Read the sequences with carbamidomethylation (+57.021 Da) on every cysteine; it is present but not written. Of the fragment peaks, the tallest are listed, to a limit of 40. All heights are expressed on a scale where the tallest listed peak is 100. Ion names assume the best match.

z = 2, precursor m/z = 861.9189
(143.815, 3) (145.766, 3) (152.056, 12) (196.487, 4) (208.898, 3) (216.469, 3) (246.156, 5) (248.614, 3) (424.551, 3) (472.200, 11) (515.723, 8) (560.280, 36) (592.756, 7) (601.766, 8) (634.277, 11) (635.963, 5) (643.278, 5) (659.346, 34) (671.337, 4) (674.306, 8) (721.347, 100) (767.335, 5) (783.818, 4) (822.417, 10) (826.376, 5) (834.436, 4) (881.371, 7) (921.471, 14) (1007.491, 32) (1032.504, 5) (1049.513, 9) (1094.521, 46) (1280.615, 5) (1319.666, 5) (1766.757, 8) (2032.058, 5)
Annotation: {"b8": 674.306, "y6": 721.347, "y7": 834.436, "y8": 921.471, "y9-NH3": 1032.504, "y9": 1049.513, "y12": 1319.666}
Hits:
1. AGSSTGNVQSLPFNTDK [probable]
Formula: C72H115N21O28
Precursor error: +0.7 ppm
Share of listed intensity explained: 33%
Bond coverage: 5 of 16
Organism: Caenorhabditis elegans
Neutral mass: 1721.823 Da

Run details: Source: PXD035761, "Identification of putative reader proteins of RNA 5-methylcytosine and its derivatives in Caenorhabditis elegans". Organism of origin: Caenorhabditis elegans. Conditions of this sample: material: whole worm lysate, RNA bait pulldown; time: gravid adult; medium: NGM plates with E. coli HB101. The protein sample was treated with trypsin for digestion. Instrument for these spectra: Q Exactive. Fragment peaks have been charge-reduced to 1+ wherever their charge could be determined.